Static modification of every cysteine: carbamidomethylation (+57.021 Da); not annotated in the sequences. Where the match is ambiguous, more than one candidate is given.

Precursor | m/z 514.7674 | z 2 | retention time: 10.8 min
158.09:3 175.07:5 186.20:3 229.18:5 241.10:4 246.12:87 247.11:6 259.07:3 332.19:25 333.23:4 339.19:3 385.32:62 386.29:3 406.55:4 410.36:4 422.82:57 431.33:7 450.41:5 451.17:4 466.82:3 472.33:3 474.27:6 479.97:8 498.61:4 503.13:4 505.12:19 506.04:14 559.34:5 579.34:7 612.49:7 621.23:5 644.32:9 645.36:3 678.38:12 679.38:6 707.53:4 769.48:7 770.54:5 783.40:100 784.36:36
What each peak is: 175.07 = y1, 246.12 = y2, 644.32 = y5, 385.32 = b3, 783.40 = b6, 158.09 = y1-NH3, 229.18 = y2-NH3, 386.29 = b3 M+1, 645.36 = y5 M+1, 784.36 = b6 M+1
What it could be:
1. RVEPWDAR | 0.90
PTMs: none | Formula: C45H69N15O13 | Monoisotopic mass: 1027.5199 Da | Bond coverage: 3 of 7 | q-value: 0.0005 | Protein's organism: Trypanosoma brucei | Precursor neutral mass: 1027.520 Da

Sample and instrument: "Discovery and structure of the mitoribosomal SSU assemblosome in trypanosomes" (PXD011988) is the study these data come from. The origin of the sample is Trypanosoma brucei brucei TREU927. Sample details: strain: TREU927; material: affinity-purified mitoribosomal small subunit assembly intermediate. Digestion protease: trypsin. MS used: LTQ Orbitrap Elite. Fragment masses are of low resolution, good to about 0.5 m/z.